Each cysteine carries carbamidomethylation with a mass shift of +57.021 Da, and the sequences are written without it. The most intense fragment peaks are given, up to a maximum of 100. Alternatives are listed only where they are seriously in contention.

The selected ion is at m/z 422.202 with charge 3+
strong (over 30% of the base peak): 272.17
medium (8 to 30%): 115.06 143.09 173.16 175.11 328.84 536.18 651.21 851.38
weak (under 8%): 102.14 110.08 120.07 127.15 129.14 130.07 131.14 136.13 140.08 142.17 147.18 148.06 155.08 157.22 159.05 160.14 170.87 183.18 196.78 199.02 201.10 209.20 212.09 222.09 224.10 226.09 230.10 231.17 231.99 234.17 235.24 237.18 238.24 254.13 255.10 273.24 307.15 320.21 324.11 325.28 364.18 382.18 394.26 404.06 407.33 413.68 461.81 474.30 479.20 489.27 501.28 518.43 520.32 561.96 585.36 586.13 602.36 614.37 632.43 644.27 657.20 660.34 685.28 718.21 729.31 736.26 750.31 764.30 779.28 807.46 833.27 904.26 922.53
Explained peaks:
- 272.17: y2
- 115.06: a2
- 175.11: y1
- 143.09: b2
- 110.08: immonium H
- 255.10: y2-NH3
- 254.13: y2-H2O
- 518.43: y9^2
- 325.28: b4-H2O
- 212.09: b3-H2O
- 230.10: b3
Putative IDs: {"AASLDGPHEDPR": "99%"}
Mods: none | Molecular formula: C52H81N17O20 | Theoretical neutral mass: 1263.5844 Da | Cleavages seen: 4 of 11 | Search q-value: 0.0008 | Observed mass: 1263.584 Da | Order taken from the database: L4-D10

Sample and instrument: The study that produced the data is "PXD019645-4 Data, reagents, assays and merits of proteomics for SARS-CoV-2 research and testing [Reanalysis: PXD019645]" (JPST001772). Enzyme: trypsin. Run on Orbitrap Fusion Lumos. The fragment scans are low resolution (about ±0.5 m/z).